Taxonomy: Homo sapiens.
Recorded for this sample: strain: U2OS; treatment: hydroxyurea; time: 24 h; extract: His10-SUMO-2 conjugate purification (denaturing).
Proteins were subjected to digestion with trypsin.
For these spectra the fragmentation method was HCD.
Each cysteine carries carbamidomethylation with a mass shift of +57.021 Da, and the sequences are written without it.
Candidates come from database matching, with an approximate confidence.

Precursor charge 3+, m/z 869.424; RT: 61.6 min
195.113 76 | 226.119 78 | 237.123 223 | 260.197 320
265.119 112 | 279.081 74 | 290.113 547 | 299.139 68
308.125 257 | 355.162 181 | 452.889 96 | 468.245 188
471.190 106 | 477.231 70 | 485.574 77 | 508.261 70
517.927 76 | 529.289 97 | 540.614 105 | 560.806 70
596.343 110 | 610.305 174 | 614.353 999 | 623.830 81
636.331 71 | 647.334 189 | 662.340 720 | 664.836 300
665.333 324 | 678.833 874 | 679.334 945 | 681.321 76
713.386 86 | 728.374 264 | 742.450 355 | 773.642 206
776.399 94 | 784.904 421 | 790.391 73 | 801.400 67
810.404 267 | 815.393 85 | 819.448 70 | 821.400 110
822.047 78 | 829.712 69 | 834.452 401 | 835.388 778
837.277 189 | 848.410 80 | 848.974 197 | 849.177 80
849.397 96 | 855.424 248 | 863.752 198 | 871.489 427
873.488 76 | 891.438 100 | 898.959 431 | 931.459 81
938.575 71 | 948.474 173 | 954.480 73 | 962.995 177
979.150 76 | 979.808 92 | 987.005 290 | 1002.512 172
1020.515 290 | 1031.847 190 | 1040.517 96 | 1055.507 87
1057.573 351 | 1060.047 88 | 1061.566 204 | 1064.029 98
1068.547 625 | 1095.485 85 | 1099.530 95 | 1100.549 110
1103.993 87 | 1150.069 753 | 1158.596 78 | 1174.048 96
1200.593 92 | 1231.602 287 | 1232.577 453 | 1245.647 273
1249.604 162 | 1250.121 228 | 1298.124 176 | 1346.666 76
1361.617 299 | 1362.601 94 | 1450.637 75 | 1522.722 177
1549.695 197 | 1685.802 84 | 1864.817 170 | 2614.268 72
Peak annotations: 226.119 = PQ internal, 260.197 = y2, 290.113 = b2-H2O, 308.125 = b2, 355.162 = PQE internal, 468.245 = PQEL internal, 471.190 = b3, 529.289 = y8(2+), 596.343 = y5-H2O, 614.353 = y5, 679.334 = y11-NH3(2+), 681.321 = b10(2+), 742.450 = y6, 863.752 = prec-NH3(3+), 871.489 = y7, 987.005 = y16(2+), 1057.573 = y8, 1068.547 = y17(2+), 1150.069 = y18(2+), 1174.048 = b18(2+), 1231.602 = y19(2+), 1232.577 = b9, 1245.647 = y10, 1361.617 = b10, 1549.695 = b12, 1864.817 = b14
Sequence: (+43.01)-TYYYNNRTLESTWEKPQELK (99%)
PTMs: carbamylation on the N-terminus
Calculated mass: 2605.2449 Da
Protein match: Transcription elongation regulator 1 (TCERG1, O14776)
Location: 445-464
Species: Homo sapiens